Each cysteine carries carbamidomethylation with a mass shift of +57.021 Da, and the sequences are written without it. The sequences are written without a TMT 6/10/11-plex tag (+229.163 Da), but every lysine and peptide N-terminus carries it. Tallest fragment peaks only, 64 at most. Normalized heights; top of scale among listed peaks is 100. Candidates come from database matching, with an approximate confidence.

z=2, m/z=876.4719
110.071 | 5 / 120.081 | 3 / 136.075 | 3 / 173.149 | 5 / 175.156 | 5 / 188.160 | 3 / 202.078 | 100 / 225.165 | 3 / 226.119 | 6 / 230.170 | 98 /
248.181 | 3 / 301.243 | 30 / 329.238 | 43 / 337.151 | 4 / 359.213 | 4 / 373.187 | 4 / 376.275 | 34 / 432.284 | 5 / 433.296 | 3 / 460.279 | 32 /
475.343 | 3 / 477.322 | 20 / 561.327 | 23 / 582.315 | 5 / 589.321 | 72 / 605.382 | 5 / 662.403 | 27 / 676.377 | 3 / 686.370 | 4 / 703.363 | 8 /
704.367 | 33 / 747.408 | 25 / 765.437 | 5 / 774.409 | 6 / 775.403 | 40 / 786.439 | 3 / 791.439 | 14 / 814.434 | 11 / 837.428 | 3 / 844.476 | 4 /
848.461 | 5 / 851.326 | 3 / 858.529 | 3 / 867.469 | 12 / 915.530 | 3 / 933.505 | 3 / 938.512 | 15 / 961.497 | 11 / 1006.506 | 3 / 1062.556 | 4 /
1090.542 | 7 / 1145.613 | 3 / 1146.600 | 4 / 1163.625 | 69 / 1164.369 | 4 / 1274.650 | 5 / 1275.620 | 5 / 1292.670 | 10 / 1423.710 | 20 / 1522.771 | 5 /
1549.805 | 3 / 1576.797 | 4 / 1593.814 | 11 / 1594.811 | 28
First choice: VMEPQFEGQTK (very high, 99%)
Modified residues: only the fixed ones
Theoretical neutral mass: 1750.9330 Da
Error: -2.1 ppm
Intensity explained: 64%
Backbone bonds with an ion: 10 of 10
Neutral mass: 1750.929 Da
Order not shown by the fragments: none
Peak identities:
110.071 | 5 <?> / 120.081 | 3 <imm(F)> / 136.075 | 3 <?> / 173.149 | 5 <?> / 175.156 | 5 <?> / 188.160 | 3 <?> / 202.078 | 100 <?> / 225.165 | 3 <?> / 226.119 | 6 <internal-PQ> / 230.170 | 98 <intact tag> /
248.181 | 3 <?> / 301.243 | 30 <a(1)> / 329.238 | 43 <b(1)> / 337.151 | 4 <?> / 359.213 | 4 <?> / 373.187 | 4 <internal-PQF> / 376.275 | 34 <y(1)> / 432.284 | 5 <a(2)> / 433.296 | 3 <?> / 460.279 | 32 <b(2)> /
475.343 | 3 <?> / 477.322 | 20 <y(2)> / 561.327 | 23 <a(3)> / 582.315 | 5 <y(8)²⁺> / 589.321 | 72 <b(3)> / 605.382 | 5 <y(3)> / 662.403 | 27 <y(4)> / 676.377 | 3 <?> / 686.370 | 4 <b(4)> / 703.363 | 8 <?> /
704.367 | 33 <?> / 747.408 | 25 <?> / 765.437 | 5 <?> / 774.409 | 6 <?> / 775.403 | 40 <?> / 786.439 | 3 <a(5)> / 791.439 | 14 <y(5)> / 814.434 | 11 <b(5)> / 837.428 | 3 <?> / 844.476 | 4 <?> /
848.461 | 5 <?> / 851.326 | 3 <?> / 858.529 | 3 <?> / 867.469 | 12 <prec-H2O²⁺> / 915.530 | 3 <?> / 933.505 | 3 <a(6)> / 938.512 | 15 <y(6)> / 961.497 | 11 <b(6)> / 1006.506 | 3 <?> / 1062.556 | 4 <?> /
1090.542 | 7 <b(7)> / 1145.613 | 3 <y(8)-H2O> / 1146.600 | 4 <y(8)-NH3> / 1163.625 | 69 <y(8)> / 1164.369 | 4 <?> / 1274.650 | 5 <y(9)-H2O> / 1275.620 | 5 <b(9)> / 1292.670 | 10 <y(9)> / 1423.710 | 20 <y(10)> / 1522.771 | 5 <?> /
1549.805 | 3 <?> / 1576.797 | 4 <?> / 1593.814 | 11 <?> / 1594.811 | 28 <?>

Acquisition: Material from Chryseobacterium sp. P567 was analysed. Sample details: strain: WX1; material: cells; time: 24 h; medium: doxycycline degradation medium. The protease here was trypsin. Mass spectrometer: Orbitrap Exploris 480. Fragmentation method: HCD.